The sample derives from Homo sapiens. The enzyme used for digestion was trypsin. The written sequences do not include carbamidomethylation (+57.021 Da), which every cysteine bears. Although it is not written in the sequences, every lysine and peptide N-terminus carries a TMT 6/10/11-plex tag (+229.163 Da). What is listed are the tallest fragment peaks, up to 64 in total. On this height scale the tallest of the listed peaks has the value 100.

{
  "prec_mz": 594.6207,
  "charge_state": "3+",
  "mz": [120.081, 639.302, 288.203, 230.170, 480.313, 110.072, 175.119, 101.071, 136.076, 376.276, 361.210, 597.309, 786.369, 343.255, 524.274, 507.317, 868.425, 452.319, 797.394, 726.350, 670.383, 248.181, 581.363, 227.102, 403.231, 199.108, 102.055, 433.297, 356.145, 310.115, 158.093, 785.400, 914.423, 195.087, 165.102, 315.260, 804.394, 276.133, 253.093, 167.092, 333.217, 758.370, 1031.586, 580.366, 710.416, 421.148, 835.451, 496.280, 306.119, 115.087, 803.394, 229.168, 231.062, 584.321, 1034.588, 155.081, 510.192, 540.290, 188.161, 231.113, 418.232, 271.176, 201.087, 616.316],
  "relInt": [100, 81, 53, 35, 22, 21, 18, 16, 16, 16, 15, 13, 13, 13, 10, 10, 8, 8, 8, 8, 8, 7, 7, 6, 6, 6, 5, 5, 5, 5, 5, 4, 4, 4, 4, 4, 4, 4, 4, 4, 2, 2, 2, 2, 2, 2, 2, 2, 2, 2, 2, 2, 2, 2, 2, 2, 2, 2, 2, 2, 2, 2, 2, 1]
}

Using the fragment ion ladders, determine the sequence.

For precursor m/z 594.6207 and charge 3+: neutral mass 1780.840 Da.

For the y series, read from the C-terminus and start from water plus a proton (19.018):
y1 175.119: +156.101 = R
y2 288.203: +113.084 = L/I
y3 403.231: +115.028 = D
y4 540.290: +137.059 = H
y5 597.309: +57.019 = G
y6 726.350: +129.041 = E
y7 797.394: +71.044 = A
y8 868.425: +71.031 = A
Beyond the last y ion, up to the whole peptide (MH+): 913.42 = residues not identified by this step

The b series is read from the N-terminus and starts from a proton (1.007):
b1 361.210: +360.203 = M with the terminal +229.16
b2 524.274: +163.064 = Y
b3 639.302: +115.028 = D
b4 786.369: +147.067 = F
b5 914.423: +128.054 = Q

The peptide assignment is MYDFQAAEGHDLR, for which the calculated mass is 1780.841 Da. The steps do not tell L from I, so the letters chosen there are not shown by the ladders.

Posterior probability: 0.99
Interpreted peaks: 101.07 -> immonium Q, 102.06 -> immonium E, 110.07 -> immonium H, 120.08 -> immonium F, 136.08 -> immonium Y, 158.09 -> y1-NH3, 167.09 -> GH-CO internal, 175.12 -> y1, 195.09 -> GH internal, 201.09 -> AE internal, 230.17 -> cleaved tag, 253.09 -> HD internal, 271.18 -> y2-NH3, 276.13 -> FQ internal, 288.20 -> y2, 310.12 -> GHD internal, 333.22 -> a1, 361.21 -> b1, 403.23 -> y3, 496.28 -> a2, 524.27 -> b2, 540.29 -> y4, 597.31 -> y5, 639.30 -> b3, 726.35 -> y6, 758.37 -> a4, 786.37 -> b4, 797.39 -> y7, 868.43 -> y8, 914.42 -> b5